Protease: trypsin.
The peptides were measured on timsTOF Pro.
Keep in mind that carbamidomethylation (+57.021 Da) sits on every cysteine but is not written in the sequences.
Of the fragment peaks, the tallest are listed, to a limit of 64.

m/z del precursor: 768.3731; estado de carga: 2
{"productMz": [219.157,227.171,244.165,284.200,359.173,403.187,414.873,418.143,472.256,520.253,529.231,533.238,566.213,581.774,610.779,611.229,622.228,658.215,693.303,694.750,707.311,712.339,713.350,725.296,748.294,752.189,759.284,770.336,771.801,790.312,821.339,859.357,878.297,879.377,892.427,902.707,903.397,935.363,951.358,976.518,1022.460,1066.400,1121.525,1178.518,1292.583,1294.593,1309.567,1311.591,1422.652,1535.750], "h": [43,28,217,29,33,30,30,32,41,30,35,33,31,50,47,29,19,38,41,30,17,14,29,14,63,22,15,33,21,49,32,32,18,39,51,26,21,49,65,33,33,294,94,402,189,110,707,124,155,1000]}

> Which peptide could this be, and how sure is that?
IIMGGGDEEFKDPK (99%)

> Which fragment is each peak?
| m/z | ion |
|---|---|
| 227.171 | b2 |
| 244.165 | y2 |
| 359.173 | int IMGG |
| 472.256 | b5 |
| 892.427 | y7 |
| 1121.525 | y10 |
| 1178.518 | y11 |
| 1292.583 | b12 |
| 1309.567 | y12 |
| 1422.652 | y13 |

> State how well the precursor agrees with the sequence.
The expected m/z is 768.3741, making the error -1.4 ppm.